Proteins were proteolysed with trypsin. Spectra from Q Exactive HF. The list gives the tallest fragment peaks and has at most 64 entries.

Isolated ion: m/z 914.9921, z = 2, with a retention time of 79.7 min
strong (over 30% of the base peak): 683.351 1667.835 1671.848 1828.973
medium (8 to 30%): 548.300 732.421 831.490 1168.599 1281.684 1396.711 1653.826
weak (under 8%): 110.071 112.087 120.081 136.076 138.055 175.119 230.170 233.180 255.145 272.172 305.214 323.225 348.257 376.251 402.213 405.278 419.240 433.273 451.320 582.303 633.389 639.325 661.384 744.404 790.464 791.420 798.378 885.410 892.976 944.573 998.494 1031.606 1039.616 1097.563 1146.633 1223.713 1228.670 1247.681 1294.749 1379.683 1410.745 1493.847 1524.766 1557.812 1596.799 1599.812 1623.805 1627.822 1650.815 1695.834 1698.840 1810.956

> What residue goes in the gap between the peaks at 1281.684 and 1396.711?
It works out to 115.027, which fits aspartate (D) (residue mass 115.027).

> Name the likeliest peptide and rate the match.
(+304.21)-QDIAVISDTYFPR
Estimated confidence: secure
Could also be: none found

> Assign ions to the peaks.
1828.973 → p+
683.351 → y5+
1281.684 → y11+
548.300 → b2+
831.490 → b5+
1168.599 → y10+
732.421 → b4+
1396.711 → y12+
944.573 → b6+
255.145 → y2-NH3+
1146.633 → b8+
661.384 → b3+
998.494 → y8+
433.273 → b1+
1097.563 → y9+
885.410 → y7+
272.172 → y2+
305.214 → whole tag
175.119 → y1+
120.081 → imm F
136.076 → imm Y
1247.681 → b9+
402.213 → y3-NH3+
582.303 → y4+
419.240 → y3+
798.378 → y6+
405.278 → a1+
1410.745 → b10+
1557.812 → b11+
633.389 → a3+
1031.606 → b7+
112.087 → imm R-NH3
1379.683 → y12-NH3+

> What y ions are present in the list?
y1, y2, y3, y4, y5, y6, y7, y8, y9, y10, y11 and y12.